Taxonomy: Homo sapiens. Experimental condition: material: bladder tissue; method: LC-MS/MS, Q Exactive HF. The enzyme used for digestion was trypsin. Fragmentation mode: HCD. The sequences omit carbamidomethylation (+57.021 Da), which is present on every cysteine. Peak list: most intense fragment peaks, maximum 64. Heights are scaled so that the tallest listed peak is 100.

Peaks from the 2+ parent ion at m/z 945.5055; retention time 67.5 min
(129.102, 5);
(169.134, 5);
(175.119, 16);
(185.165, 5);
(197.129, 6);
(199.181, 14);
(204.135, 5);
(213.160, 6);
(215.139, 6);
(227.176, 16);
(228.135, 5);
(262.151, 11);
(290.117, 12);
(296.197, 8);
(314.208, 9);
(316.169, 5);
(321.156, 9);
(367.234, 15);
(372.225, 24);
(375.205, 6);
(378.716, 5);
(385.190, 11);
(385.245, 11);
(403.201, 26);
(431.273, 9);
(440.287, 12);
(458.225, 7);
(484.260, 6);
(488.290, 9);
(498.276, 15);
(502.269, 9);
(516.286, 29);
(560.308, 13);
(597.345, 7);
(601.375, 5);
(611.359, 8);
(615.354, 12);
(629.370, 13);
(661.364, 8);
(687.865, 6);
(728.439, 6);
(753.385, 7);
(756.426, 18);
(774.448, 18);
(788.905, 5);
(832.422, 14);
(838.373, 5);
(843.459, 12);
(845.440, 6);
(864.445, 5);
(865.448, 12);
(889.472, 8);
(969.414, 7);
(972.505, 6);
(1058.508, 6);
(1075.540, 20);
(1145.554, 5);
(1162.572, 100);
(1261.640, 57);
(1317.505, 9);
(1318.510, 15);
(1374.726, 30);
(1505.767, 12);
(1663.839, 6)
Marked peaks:
y10	1162.572
y11	1261.640
y12	1374.726
b5	516.286
int LSAM	403.201
y9	1075.540
y6	774.448
b2	227.176
y1	175.119
b5-H2O	498.276
b4-H2O	367.234
a2	199.181
y15++	832.422
b6	629.370
y13	1505.767
int SAM	290.117
b4	385.245
b3	314.208
a5	488.290
y3	431.273
y7	889.472
y5	661.364
b3-H2O	296.197
b6-H2O	611.359
y13++	753.385
y9-NH3	1058.508
b7	728.439
y15	1663.839
y12++	687.865
int LV	213.160
int LT-H2O	197.129
int LT	215.139
y14++	788.905
int LV-CO	185.165
a6	601.375
int AML	316.169
y10-NH3	1145.554
Peptide candidates:
1. LLSAMLVSEGDLTEQKR: 0.99
Chemical formula: C80H140N22O28S
Mass error: +1.9 ppm
Explained intensity: 69%
Cleavages seen: 12 of 16
Organism: Homo sapiens
Residues the ladder does not order: E9-G10, T13-E14, Q15-K16